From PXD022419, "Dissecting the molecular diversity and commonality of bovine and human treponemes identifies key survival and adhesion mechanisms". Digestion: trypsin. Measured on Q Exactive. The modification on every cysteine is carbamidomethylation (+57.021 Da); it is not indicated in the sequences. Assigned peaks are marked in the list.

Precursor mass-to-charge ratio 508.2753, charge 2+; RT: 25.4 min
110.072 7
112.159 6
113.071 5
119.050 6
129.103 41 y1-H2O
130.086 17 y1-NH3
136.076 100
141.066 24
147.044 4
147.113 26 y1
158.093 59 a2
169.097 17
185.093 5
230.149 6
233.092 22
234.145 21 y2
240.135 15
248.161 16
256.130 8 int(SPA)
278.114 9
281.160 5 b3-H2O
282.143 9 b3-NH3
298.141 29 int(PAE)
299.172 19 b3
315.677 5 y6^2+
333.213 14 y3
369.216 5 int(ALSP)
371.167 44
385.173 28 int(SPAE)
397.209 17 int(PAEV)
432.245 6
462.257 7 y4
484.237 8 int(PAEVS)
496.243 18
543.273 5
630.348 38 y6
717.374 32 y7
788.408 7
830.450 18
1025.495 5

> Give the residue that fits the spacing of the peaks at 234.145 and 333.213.
With a residue mass of 99.068, valine (V) matches the gap of 99.068.

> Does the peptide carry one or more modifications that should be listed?
No reportable modification.

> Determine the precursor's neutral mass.
Result 1014.536 Da; calc: (m/z − 1.00728) × 2.

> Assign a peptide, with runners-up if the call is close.
NALSPAEVSK (99%)